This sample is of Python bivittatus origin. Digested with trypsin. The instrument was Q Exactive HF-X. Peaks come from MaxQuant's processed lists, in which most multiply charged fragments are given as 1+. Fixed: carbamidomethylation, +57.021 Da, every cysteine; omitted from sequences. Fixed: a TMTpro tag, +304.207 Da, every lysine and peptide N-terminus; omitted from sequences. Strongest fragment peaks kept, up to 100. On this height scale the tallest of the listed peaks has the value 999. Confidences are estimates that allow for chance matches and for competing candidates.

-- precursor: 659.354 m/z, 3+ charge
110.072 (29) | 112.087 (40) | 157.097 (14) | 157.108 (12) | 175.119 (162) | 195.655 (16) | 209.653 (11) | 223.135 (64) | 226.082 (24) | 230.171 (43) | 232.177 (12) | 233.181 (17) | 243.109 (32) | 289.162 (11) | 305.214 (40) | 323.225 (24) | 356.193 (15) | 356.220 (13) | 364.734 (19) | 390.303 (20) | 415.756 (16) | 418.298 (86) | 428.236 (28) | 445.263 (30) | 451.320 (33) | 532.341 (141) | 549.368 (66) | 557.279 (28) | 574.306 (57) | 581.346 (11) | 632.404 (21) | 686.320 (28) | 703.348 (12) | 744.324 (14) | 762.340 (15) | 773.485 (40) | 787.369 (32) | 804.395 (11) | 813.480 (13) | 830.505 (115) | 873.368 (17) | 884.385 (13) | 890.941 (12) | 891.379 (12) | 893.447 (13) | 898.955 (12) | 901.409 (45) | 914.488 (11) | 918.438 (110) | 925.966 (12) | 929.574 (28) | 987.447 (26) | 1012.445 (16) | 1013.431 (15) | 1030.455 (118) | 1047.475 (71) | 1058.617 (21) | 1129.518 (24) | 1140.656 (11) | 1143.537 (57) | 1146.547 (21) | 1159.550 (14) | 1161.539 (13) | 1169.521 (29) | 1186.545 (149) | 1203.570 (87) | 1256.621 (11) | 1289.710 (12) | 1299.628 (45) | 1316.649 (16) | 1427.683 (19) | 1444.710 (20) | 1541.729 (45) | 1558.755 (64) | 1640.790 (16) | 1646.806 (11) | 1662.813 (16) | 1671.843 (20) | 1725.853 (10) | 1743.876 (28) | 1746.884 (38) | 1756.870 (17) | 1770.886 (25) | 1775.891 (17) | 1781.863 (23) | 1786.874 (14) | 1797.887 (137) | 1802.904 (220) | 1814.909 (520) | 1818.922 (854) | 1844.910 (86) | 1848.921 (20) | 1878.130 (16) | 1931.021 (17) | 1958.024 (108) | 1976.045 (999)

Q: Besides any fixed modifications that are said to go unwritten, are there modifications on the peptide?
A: The answer is no.

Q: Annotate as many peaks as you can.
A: 175.119: y1 +R | 445.263: y3 +NR | 223.135: y3^2 | 574.306: y4 +E | 703.348: y5 +E | 804.395: y6 +T | 918.438: y7 +N | 1047.475: y8 +E | 1146.547: y9 +V | 1203.570: y10 +G | 1316.649: y11 +I | 1444.710: y12 +Q | 1558.755: y13 +N | 418.298: b1 +L | 532.341: b2 +N | 773.485: b4 +QI | 830.505: b5 +G | 929.574: b6 +V | 1058.617: b7 +E | 157.108: y1-18 | 428.236: y3-17 | 557.279: y4-17 | 686.320: y5-17 | 787.369: y6-17 | 901.409: y7-17 | 1030.455: y8-17 | 1129.518: y9-17 | 1186.545: y10-17 | 1299.628: y11-17 | 1427.683: y12-17 | 1541.729: y13-17 | 813.480: b5-17 | 390.303: a1 | 632.404: a3 | 1976.045: precursor | 356.193: int. NQI | 112.087: immonium R-17 | 305.214: intact tag

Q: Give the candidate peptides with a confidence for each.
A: LNQIGVENTEENRR 99%

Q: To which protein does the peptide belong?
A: Fructose-bisphosphate aldolase (ALDOC, A0A9F2RCU9), residues 53 to 66.

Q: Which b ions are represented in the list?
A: b1, b2, b4, b5, b6 and b7.

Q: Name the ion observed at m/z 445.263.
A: The signal at m/z 445.263 corresponds to y3, namely the last 3 residues (NRR), charge 1+.

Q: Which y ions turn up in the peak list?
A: y1, y3, y4, y5, y6, y7, y8, y9, y10, y11, y12 and y13.